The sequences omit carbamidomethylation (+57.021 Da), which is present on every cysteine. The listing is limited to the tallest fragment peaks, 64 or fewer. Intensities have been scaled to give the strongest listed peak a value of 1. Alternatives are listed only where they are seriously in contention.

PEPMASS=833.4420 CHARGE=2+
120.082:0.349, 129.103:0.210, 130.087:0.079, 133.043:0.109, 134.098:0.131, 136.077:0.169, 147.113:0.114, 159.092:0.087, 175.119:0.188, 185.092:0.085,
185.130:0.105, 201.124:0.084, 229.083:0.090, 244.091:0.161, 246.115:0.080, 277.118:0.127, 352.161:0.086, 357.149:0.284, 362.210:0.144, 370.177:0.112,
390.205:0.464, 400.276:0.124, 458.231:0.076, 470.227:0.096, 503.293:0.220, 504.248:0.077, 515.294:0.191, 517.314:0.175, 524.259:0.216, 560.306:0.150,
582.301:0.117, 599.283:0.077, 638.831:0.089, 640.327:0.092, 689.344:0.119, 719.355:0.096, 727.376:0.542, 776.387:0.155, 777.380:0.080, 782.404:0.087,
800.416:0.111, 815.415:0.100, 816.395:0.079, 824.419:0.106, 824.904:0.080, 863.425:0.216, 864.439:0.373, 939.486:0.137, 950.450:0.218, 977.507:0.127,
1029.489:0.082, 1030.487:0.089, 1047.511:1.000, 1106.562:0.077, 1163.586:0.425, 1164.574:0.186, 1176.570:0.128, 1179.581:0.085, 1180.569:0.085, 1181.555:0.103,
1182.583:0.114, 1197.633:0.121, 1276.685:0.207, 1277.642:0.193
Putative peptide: (+27.99)-TFIIGELHPDDRPK (85%)
Formula: C75H116N20O23; Calculated monoisotopic mass: 1664.8522 Da; Error: +10.3 ppm; Backbone bonds with an ion: 9 of 13; Protein: Cytochrome b5 (CYB5A, P00167); Protein positions: 78-91; Neutral mass: 1664.869 Da; Stretches of unproven order: T1-F2, P9-D10, D11-P13
Fragment annotation: 147.11 [y1], 515.29 [y4], 727.38 [y6], 864.44 [y7], 977.51 [y8], 1106.56 [y9], 1163.59 [y10], 582.30 [y10^2+], 1276.69 [y11], 638.83 [y11^2+], 277.12 [b2], 390.21 [b3], 503.29 [b4], 560.31 [b5], 689.34 [b6], 939.49 [b8], 129.10 [y1-H2O], 130.09 [y1-NH3], 362.21 [a3], 824.42 [parent-H2O^2+], 824.90 [parent-NH3^2+], 120.08 [immonium F]

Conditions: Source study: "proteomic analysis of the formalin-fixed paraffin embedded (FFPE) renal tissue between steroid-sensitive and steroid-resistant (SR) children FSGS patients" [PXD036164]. In terms of species, the sample is from Homo sapiens. Digestion: trypsin. Run on Q Exactive HF, fragmented with HCD.